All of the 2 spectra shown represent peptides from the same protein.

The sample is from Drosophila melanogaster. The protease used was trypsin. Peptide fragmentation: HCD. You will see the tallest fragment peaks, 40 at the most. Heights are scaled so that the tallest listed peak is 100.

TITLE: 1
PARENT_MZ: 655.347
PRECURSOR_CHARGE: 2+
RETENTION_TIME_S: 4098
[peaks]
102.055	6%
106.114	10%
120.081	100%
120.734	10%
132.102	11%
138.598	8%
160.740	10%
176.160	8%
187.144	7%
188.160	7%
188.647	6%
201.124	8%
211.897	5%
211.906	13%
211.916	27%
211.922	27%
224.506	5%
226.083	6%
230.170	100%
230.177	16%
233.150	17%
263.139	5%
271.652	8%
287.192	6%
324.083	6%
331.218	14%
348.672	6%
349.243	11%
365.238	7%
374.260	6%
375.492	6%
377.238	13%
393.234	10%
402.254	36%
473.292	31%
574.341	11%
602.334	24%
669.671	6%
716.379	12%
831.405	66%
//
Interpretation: [+229.1629]-TAAENDFVTL
Chance of being right: 99%
Ion assignments: 132.10 -> y_1, 233.15 -> y_2, 331.22 -> b_1, 402.25 -> b_2, 473.29 -> b_3, 602.33 -> b_4, 716.38 -> b_5, 831.41 -> b_6, 374.26 -> a_2, 574.34 -> a_4, 201.12 -> int(VT), 102.06 -> immonium E, 120.08 -> immonium F, 230.17 -> cleaved tag

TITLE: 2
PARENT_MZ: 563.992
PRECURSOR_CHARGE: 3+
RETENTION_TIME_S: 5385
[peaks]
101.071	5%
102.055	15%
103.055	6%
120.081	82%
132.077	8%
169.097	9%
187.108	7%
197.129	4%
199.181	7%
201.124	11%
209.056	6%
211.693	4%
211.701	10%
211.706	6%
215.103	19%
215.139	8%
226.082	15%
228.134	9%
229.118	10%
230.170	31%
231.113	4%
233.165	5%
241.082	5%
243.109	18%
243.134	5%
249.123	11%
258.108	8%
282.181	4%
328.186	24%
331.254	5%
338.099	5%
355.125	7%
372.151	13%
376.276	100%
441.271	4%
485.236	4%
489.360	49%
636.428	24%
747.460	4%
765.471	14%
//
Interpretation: VDLLNQEIEFLK[+229.1629]
Chance of being right: 99%
Ion assignments: 376.28 -> y_1, 489.36 -> y_2, 636.43 -> y_3, 765.47 -> y_4, 215.10 -> b_2, 328.19 -> b_3, 441.27 -> b_4, 747.46 -> y_4-H2O, 187.11 -> a_2, 201.12 -> int(DL-CO), 215.14 -> int(EI-CO), 228.13 -> int(LN), 229.12 -> int(DL), 243.11 -> int(NQ), 243.13 -> int(EI), 258.11 -> int(QE), 372.15 -> int(NQE), 485.24 -> int(LNQE), 101.07 -> immonium Q, 102.06 -> immonium E, 120.08 -> immonium F, 230.17 -> cleaved tag

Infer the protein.
Keratin, type II cytoskeletal 2 epidermal (KRT2, P35908, Homo sapiens).

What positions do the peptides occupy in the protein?
TAAENDFVTL (276-285), VDLLNQEIEFLK (303-314).

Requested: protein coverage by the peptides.
22 of its 639 residues (3%).